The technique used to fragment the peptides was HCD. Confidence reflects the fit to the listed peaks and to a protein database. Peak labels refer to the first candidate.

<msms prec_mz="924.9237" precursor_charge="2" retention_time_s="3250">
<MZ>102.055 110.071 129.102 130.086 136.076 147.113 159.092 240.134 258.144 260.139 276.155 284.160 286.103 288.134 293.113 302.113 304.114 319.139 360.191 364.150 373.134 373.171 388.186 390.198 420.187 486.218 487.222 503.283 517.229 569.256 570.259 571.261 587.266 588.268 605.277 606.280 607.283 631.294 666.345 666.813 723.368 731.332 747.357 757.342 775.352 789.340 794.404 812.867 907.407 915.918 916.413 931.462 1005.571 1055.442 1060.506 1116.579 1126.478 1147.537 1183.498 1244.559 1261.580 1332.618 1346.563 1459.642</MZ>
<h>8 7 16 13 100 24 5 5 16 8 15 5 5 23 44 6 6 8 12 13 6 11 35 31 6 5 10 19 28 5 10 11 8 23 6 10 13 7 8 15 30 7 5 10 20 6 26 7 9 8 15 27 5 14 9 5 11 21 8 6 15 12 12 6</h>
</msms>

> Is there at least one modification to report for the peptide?
Yes, this peptide carries cyclisation to pyroglutamate on the N-terminus.

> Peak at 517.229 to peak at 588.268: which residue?
Here the gap is 71.039, a match for alanine (A) with its residue mass of 71.037.

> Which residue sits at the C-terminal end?
Lysine, i.e. K.

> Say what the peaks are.
136.076 [immonium Y] | 293.113 [YE internal] | 388.186 [b(3)+] | 390.198 [y(3)+] | 723.368 [y(6)+] | 517.229 [b(4)+] | 931.462 [y(8)+] | 794.404 [y(7)+] | 147.113 [y(1)+] | 588.268 [b(5)+] | 1147.537 [y(10)+] | 503.283 [y(4)+] | 129.102 [y(1)-H2O+] | 258.144 [y(2)-H2O+] | 916.413 [p-NH3++] | 1261.580 [y(11)+] | 276.155 [y(2)+] | 666.813 [y(12)++] | 1055.442 [b(9)+] | 364.150 [YEA internal] | 130.086 [y(1)-NH3+] | 360.191 [a(3)+] | 1346.563 [b(12)+] | 1332.618 [y(12)+] | 1126.478 [b(10)+] | 373.171 [y(3)-NH3+] | 570.259 [b(5)-H2O+] | 1060.506 [y(9)+] | 1183.498 [b(11)+] | 915.918 [p-H2O++] | 666.345 [y(5)+] | 102.055 [immonium E] | 812.867 [y(14)++] | 631.294 [y(11)++] | 110.071 [immonium H] | 731.332 [y(13)++] | 1244.559 [y(11)-NH3+] | 1459.642 [b(13)+] | 789.340 [b(7)+]

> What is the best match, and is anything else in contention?
#1 (-17.03)-QLYEANSEHAGYLNEK 0.99

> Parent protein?
SPARC-like protein 1 (SPARCL1, Q14515), residues 537 to 552.